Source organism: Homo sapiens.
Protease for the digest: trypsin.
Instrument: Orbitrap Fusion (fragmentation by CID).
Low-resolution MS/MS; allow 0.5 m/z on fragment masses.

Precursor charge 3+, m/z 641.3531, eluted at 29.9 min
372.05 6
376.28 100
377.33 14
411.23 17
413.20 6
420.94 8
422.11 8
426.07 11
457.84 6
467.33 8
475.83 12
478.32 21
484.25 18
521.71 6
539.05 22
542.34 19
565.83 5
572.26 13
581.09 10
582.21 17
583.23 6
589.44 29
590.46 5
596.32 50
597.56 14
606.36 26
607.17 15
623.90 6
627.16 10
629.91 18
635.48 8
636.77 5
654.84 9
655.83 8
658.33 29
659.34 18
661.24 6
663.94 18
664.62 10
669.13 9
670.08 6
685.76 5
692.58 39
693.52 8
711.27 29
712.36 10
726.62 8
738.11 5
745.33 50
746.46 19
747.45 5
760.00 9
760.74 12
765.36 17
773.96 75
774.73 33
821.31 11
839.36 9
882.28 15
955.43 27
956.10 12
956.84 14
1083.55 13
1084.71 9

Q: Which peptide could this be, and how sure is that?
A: (+229.16)-ELWSPIQQDGYK(+229.16) (confident)

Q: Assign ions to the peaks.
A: y1 at 376.28, y1 M+1 at 377.33, b6++ at 478.32, y6++ at 484.25, b7++ at 542.34, y8++ at 589.44, y3 at 596.32, b8++ at 606.36, y9-H2O++ at 623.90, p-H2O+++ at 635.48, b9-H2O++ at 654.84, b3 at 658.33, b9++ at 663.94, b10++ at 692.58, y4 at 711.27, y4 M+1 at 712.36, b4 at 745.33, b4 M+1 at 746.46, b11++ at 773.96, y5 at 839.36, b6 at 955.43, b7 at 1083.55, b7 M+1 at 1084.71

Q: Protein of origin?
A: Isoform 2 of MRN complex-interacting protein (MRNIP, Q6NTE8-2), residues 256 to 267.

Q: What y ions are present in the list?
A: y1, y3, y4, y5, y6 and y8.

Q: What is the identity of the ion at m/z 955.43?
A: m/z 955.43, ion b6, the first 6 residues (ELWSPI), charge 1+.

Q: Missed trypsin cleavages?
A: Zero.